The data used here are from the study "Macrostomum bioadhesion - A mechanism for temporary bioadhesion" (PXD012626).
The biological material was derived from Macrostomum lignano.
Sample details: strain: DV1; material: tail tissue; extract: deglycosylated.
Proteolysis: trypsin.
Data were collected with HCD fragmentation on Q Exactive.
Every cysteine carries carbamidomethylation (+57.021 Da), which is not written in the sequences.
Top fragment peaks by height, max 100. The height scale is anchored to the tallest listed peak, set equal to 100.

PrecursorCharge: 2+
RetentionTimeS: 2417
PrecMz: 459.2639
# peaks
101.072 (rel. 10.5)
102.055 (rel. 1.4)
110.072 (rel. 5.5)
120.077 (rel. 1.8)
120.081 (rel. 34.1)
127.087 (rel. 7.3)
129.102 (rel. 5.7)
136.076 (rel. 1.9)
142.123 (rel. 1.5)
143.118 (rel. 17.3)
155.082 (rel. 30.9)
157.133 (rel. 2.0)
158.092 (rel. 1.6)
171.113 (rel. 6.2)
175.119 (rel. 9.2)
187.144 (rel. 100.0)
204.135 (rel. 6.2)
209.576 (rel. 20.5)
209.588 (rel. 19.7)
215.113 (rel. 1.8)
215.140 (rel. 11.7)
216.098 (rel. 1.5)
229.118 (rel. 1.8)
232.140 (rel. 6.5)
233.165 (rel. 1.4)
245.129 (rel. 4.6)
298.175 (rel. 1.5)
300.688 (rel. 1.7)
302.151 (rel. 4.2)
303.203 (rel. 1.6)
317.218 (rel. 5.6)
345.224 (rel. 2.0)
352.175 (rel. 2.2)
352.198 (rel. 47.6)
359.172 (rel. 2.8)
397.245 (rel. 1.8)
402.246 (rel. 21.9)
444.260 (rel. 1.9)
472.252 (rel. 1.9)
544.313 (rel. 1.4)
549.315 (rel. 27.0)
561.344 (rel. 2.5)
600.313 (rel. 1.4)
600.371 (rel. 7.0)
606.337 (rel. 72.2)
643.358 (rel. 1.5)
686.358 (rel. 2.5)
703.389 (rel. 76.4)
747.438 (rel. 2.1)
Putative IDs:
1. TLPGFGIGR - 99%
Mods: none
Monoisotopic mass: 916.5131 Da
Error: +0.2 ppm
Share of listed intensity explained: 80%
Backbone bonds with an ion: 7 of 8
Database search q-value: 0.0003
Observed mass: 916.513 Da
Order taken from the database: T1-L2
Annotation: {"imm. F": 120.081, "PG-CO internal": 127.087, "GI-CO internal": 143.118, "PG internal": 155.082, "y1-NH3": 158.092, "GI internal": 171.113, "y1": 175.119, "a2": 187.144, "y2-NH3": 215.113, "b2": 215.140, "y2": 232.140, "PGF internal": 302.151, "y3": 345.224, "y7++": 352.198, "PGFG internal": 359.172, "y4": 402.246, "PGFGI internal": 472.252, "y5": 549.315, "y6": 606.337, "y7-NH3": 686.358, "y7": 703.389}